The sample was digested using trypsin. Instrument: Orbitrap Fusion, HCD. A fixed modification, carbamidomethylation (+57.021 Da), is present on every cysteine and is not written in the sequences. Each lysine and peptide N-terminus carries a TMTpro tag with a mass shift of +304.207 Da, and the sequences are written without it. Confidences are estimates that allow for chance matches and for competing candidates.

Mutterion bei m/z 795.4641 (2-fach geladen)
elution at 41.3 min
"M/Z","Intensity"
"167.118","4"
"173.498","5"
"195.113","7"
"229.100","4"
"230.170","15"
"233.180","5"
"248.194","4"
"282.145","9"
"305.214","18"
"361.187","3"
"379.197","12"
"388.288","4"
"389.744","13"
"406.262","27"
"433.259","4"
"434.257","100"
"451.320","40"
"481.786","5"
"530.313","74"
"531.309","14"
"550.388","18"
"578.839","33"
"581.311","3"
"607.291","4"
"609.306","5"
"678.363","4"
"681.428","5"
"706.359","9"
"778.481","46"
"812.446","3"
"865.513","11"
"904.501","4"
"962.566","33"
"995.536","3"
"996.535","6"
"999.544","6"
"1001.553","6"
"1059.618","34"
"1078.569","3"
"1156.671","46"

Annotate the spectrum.
451.320 → y1
550.388 → y2
681.428 → y3
778.481 → y4
389.744 → y4++
865.513 → y5
433.259 → y5++
962.566 → y6
481.786 → y6++
1059.618 → y7
530.313 → y7++
1156.671 → y8
578.839 → y8++
434.257 → b1
531.309 → b2
812.446 → b5
406.262 → a1
167.118 → internal-PP-CO
195.113 → internal-PP
229.100 → internal-PM
282.145 → internal-PPS
379.197 → internal-PPPS
607.291 → internal-PPPSPM
609.306 → internal-PPSPMV
305.214 → whole tag

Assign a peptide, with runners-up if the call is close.
EPPPSPMVK (confident)

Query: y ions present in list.
y1, y2, y3, y4, y5, y6, y7 and y8.

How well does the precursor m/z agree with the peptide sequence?
The mass error is -0.5 ppm, as the calculated m/z is 795.4645.

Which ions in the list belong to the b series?
b1, b2 and b5.

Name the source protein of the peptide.
Arf-GAP with GTPase, ANK repeat and PH domain-containing protein 2 (Agap2, Q8CGU4), residues 817 to 825.